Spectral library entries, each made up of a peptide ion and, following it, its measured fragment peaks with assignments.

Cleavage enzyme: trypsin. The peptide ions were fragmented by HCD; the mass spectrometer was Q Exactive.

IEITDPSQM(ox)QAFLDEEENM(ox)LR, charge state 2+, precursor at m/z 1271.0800
150.856 8
175.120 10 y1
184.957 9
189.165 8
215.139 24 a2
243.133 100 b2
283.981 12
313.150 13 int. PSQ
330.169 13 int. ITD
356.216 11 b3
460.190 16 int. PSQM(ox)
549.271 12 y4
550.280 15
572.293 15 b5
678.336 12 y5
872.425 16
936.419 23 y7
937.405 17
953.956 16
985.443 48 y16++
985.936 76 y16++ isotope
987.454 49
1051.431 68 y8
1164.540 23 y9
1165.520 22
1231.587 15
1247.584 47
1248.606 23
1311.598 50 y10
1312.597 56 y10 isotope
1382.641 48 y11
1519.339 17
1658.734 20
1745.917 18
1801.885 19
1802.818 16
1841.829 21
1906.839 49
1969.847 17 y16
2332.971 20
Assignment confidence: 99%

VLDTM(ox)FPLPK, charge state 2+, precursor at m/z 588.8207
147.112 11 y1
171.076 3
183.149 2
185.148 2
185.165 100 a2
186.124 3
201.124 8 int. LD-CO
213.159 26 b2
217.081 2 int. DT
226.155 10 y2-H2O
229.118 9 int. LD
244.165 63 y2
282.109 2
284.125 3
295.113 3 int. M(ox)F
300.120 2
324.117 11
328.188 4 b3
346.107 3 int. DTM(ox)-H2O
363.198 2
364.118 12 int. DTM(ox)
381.139 11
407.228 2
425.228 3 y7++
440.266 3
442.242 8
454.302 40 y4
473.738 4 y8-H2O++
474.736 3
477.256 2
481.701 15
483.191 3
505.249 3 int. M(ox)FPL
511.188 9 int. DTM(ox)F
530.785 2
538.245 2
538.744 3
570.331 3
601.371 21 y5
608.240 4
624.281 2
626.317 2
637.299 3
657.323 3
684.410 3 y6-CH4SO
684.609 2
721.321 4
725.393 18
742.423 4
748.405 11 y6
766.380 3
785.458 11 y7-CH4SO
817.397 3
849.454 19 y7
853.454 4
858.730 2
865.627 2
900.481 53 y8-CH4SO
946.475 9 y8-H2O
964.483 69 y8
1013.569 5 y9-CH4SO
1014.567 8
1077.565 11 y9
1078.567 11 y9 isotope
Assignment confidence: 99%

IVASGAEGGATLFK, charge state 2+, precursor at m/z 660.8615
143.118 3 int. VA-CO
147.112 10 y1
155.081 4
159.076 4 int. AS
171.112 3 int. VA
173.128 4
175.119 3
185.165 100 a2
191.117 3
198.087 4 int. ASG-H2O
213.159 60 b2
216.097 8 int. ASG
226.119 14
227.067 4
244.093 15 int. EGG
250.118 4
259.140 3
270.109 4
276.133 4
284.197 12 b3
287.135 4 int. ASGA
294.180 14 y2
297.155 7
311.208 3
339.202 3
341.109 3
356.126 15
358.136 8
382.208 4
384.152 4
398.167 7
400.218 4
407.264 4 y3
441.218 7
508.313 14 y4
511.251 3
529.275 3
556.242 7
578.229 3
583.243 3
592.319 14
603.263 7
605.301 9
636.373 4 y6
657.356 12
684.294 8
693.393 38 y7
726.327 3
745.382 9
797.375 4
805.419 4
822.436 26 y8
844.445 3
893.473 10 y9
950.490 34 y10
973.507 4
1037.524 40 y11
1101.560 4
1102.546 3
1103.545 4
1108.562 64 y12
1112.541 13
1120.586 7
1207.635 4 y13
Assignment confidence: 99%

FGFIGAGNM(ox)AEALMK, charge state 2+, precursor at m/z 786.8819
141.950 3
147.112 17 y1
171.112 5 int. IG
177.102 8 a2
205.097 45 b2
217.136 4
233.163 32
244.164 3
262.118 4
273.160 4
278.153 21 y2
307.143 27
318.181 7 int. GFI
344.197 7
352.165 100 b3
356.143 7
378.182 5
381.195 5
391.238 10 y3
409.186 5
437.256 19
452.229 6
462.276 26 y4
490.734 6 y9++
522.445 5
526.214 24
529.238 5
575.308 4
591.228 5
591.317 9 y5
611.302 5 y12++
654.282 5
662.354 20 y6
696.318 5
767.368 6
809.384 5 y7
831.355 6
916.456 37 y9-CH4SO
980.455 42 y9
982.441 5 b10
987.493 9 y10-CH4SO
1043.016 5
1044.510 88 y11-CH4SO
1051.489 10 y10
1078.560 6
1108.509 80 y11
1221.604 15 y12
Assignment confidence: 99%

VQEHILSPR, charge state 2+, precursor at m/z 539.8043
143.117 3
147.112 3
147.324 3
147.479 3
151.048 3
158.963 4
175.119 18 y1
176.082 3
180.063 8
194.081 7
197.089 7
211.108 19 b2-NH3
223.154 11 int. HI-CO
228.134 41 b2
238.982 4
240.097 4
249.098 10 int. EH-H2O
249.160 31
251.150 6 int. HI
254.148 4
255.145 28 y2-NH3
267.108 18 int. EH
272.172 26 y2
277.155 8
286.140 9
348.191 5
357.181 6 b3
359.204 51 y3
361.719 40 y6++
362.180 5 int. EHI-H2O
378.144 11
380.191 7 int. EHI
383.192 82
416.262 5
417.236 6 y7-H2O++
426.237 6 y7++
466.243 9 a4
472.287 100 y4
472.754 6
481.265 18 y8-H2O++
481.760 33 y8-NH3++
482.261 34 y8-NH3++ isotope
490.271 10 y8++
494.240 19 b4
495.231 5
508.736 6
522.285 7
585.371 90 y5
607.319 16 b5
634.319 27
669.334 6
708.358 7
721.403 7
722.430 65 y6
733.387 17
804.419 33
818.440 5
851.469 99 y7
855.394 7
Assignment confidence: 99%